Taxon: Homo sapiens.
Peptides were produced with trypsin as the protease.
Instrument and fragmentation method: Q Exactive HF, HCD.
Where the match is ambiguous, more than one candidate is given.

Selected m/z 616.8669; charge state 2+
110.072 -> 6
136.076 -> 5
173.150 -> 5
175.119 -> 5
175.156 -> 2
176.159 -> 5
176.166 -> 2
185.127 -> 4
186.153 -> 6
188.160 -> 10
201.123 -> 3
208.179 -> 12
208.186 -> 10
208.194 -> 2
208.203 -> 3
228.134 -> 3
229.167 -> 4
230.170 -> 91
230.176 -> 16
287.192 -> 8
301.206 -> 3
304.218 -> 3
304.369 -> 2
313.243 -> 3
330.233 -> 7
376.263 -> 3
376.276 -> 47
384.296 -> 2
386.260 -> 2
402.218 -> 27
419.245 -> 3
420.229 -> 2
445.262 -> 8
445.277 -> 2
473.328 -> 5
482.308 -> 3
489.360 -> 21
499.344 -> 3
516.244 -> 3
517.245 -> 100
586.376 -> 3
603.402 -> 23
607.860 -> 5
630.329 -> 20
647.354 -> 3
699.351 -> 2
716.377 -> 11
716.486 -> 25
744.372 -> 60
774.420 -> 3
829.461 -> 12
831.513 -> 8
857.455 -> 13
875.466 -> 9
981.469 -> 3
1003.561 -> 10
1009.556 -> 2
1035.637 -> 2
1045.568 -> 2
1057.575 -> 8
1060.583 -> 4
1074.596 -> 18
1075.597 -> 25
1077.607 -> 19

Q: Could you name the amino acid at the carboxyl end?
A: Lysine, symbol K.

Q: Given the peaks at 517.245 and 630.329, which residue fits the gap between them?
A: Delta = 113.084; match: leucine or isoleucine (L/I) (residue mass 113.084).

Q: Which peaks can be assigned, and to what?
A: y1 +K(+229.16) = 376.28, y2 +I = 489.36, y3 +N = 603.40, y4 +I = 716.49, y5 +D = 831.51, b1 +(+229.16)-G = 287.19, b2 +D = 402.22, b3 +D = 517.25, b4 +I = 630.33, b5 +N = 744.37, b6 +I = 857.46, y3-NH3 = 586.38, a5 = 716.38, a6 = 829.46, parent-H2O^2 = 607.86, internal IN = 228.13, whole tag = 230.17

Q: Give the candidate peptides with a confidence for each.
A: (+229.16)-GDDINIK(+229.16)
Match probability: 99%

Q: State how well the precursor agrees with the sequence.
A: From the calculated m/z, 616.8662, an error of +1.2 ppm follows.

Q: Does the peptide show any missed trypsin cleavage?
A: No missed cleavages.

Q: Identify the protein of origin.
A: Tyrosine-protein phosphatase non-receptor type 2 (PTPN2, P17706), residues 239 to 245.